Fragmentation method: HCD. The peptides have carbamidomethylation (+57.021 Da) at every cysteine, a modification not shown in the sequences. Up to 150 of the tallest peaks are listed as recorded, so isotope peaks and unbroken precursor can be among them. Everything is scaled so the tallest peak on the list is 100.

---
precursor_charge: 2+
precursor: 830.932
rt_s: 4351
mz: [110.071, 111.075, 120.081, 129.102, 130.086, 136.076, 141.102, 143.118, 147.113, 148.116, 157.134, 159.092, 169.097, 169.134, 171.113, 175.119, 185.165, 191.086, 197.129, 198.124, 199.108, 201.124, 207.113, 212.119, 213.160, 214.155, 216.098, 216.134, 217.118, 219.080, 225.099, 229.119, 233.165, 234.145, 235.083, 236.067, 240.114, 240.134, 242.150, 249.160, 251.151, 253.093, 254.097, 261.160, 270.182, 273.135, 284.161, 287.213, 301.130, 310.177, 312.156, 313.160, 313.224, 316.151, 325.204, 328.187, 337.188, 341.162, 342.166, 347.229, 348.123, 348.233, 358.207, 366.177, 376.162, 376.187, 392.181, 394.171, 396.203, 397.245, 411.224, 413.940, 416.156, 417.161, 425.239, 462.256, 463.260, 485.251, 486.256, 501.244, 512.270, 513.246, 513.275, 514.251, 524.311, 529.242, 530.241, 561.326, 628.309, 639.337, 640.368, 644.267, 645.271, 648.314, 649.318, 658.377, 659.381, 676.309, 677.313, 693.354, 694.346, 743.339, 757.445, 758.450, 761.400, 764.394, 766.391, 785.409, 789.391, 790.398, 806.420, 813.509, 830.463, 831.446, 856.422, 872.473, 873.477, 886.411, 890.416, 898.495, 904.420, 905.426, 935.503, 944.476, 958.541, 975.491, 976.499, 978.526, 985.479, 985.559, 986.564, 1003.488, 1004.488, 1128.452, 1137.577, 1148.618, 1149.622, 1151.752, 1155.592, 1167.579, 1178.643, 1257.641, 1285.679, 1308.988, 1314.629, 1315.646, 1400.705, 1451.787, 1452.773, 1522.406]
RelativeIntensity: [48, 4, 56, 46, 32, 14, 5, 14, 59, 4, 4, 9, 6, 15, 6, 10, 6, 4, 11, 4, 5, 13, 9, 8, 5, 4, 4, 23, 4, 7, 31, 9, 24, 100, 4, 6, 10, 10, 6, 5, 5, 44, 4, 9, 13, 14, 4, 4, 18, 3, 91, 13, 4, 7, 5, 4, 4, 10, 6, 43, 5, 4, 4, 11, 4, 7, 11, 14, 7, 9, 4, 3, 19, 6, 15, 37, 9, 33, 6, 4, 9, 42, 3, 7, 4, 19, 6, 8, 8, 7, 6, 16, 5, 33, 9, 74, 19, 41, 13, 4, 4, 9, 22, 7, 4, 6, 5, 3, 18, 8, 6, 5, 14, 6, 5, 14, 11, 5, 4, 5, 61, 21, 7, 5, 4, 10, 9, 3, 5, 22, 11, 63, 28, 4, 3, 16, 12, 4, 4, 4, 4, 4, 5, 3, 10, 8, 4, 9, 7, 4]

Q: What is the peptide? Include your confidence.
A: {"FLDHYLDVPVDLSK": "99%"}

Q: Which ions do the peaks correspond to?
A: 234.145 is y2, 312.156 is internal-DVP, 658.377 is y6, 1003.488 is b8, 904.420 is b7, 147.113 is y1, 120.081 is imm F, 110.071 is imm H, 129.102 is y1-H2O, 253.093 is internal-DH, 347.229 is y3, 513.246 is b4, 676.309 is b5, 462.256 is y4, 485.251 is a4, 648.314 is a5, 130.086 is y1-NH3, 225.099 is internal-DH-CO, 1004.488 is b8 isotope, 233.165 is a2, 216.134 is y2-H2O, 985.559 is y9, 757.445 is y7, 905.426 is b7 isotope, 416.156 is internal-DHY, 659.381 is y6 isotope, 529.242 is internal-LDHY, 301.130 is internal-HY, 789.391 is b6, 1148.618 is y10, 169.134 is internal-VP-CO, 425.239 is internal-LDVP, 273.135 is internal-HY-CO, 136.076 is imm Y, 872.473 is y8, 201.124 is internal-LS, 313.160 is internal-DVP isotope, 677.313 is b5 isotope, 1149.622 is y10 isotope, 392.181 is internal-YLD, 366.177 is internal-LDH, 873.477 is y8 isotope, 986.564 is y9 isotope, 197.129 is internal-VP, 1314.629 is b11, 975.491 is a8, 649.318 is a5 isotope, 512.270 is internal-PVDLS, 261.160 is b2, 976.499 is a8 isotope, 229.119 is internal-LD, 463.260 is y4 isotope, 561.326 is y5, 790.398 is b6 isotope, 514.251 is b4 isotope, 758.450 is y7 isotope, 316.151 is internal-DLS, 376.187 is b3, 417.161 is internal-DHY isotope, 530.241 is internal-LDHY isotope, 640.368 is y6-H2O, 486.256 is a4 isotope, 886.411 is b7-H2O, 1285.679 is y11, 985.479 is b8-H2O, 111.075 is imm H isotope, 254.097 is internal-DH isotope, 1400.705 is y12, 411.224 is internal-DVPV, 348.233 is y3 isotope, 217.118 is y2-NH3, 148.116 is y1 isotope, 761.400 is a6, 328.187 is internal-LDV, 513.275 is internal-PVDLS isotope

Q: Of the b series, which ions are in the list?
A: b2, b3, b4, b5, b6, b7, b8 and b11.

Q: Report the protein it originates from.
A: Lon protease homolog, mitochondrial (LONP1, P36776), residues 619 to 632.